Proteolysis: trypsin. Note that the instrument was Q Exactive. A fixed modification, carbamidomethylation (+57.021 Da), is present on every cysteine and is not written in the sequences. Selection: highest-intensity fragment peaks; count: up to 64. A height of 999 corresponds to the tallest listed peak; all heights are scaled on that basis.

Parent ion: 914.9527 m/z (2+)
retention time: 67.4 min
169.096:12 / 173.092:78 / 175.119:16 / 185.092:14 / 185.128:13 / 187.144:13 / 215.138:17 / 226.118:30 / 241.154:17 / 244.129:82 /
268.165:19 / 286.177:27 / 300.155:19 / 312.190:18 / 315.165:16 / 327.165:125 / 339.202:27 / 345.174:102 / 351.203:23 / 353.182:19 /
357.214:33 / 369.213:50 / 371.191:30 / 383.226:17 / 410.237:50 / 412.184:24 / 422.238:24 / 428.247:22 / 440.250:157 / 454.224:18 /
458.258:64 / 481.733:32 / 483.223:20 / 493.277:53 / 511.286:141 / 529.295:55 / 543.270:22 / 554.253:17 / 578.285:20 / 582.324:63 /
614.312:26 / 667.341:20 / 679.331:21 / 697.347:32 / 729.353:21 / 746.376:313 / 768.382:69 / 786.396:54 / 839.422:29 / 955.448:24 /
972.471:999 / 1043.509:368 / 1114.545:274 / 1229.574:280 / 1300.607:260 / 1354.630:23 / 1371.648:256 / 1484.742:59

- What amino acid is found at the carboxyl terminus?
  Arginine [R].

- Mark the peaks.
  y9+ (972.47); y10+ (1043.51); y7+ (746.38); y12+ (1229.57); y11+ (1114.55); y13+ (1300.61); y14+ (1371.65); b5-H2O+ (440.25); b6-H2O+ (511.29); b4-H2O+ (327.17); b4+ (345.17); b3+ (244.13); b2+ (173.09); b9-H2O+ (768.38); b5+ (458.26); b7-H2O+ (582.32); y15+ (1484.74); b6+ (529.30); b9+ (786.40); int(AATL) (357.21); b8-H2O+ (697.35); b3-H2O+ (226.12); int(LAAD) (371.19); b10-H2O+ (839.42); int(ATL) (286.18); y9-NH3+ (955.45); int(EPAN) (412.18); y14-NH3+ (1354.63); y7-NH3+ (729.35); y5+ (578.29); int(ATL-H2O) (268.17); int(TL) (215.14); y1+ (175.12); int(LA) (185.13); int(TL-CO) (187.14); int(AP) (169.10)

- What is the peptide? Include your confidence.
  - TAATLAADAAPEPANSTTR [99%]

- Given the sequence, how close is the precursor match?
  Compared with the calculated m/z (914.9554), the error amounts to -3.0 ppm.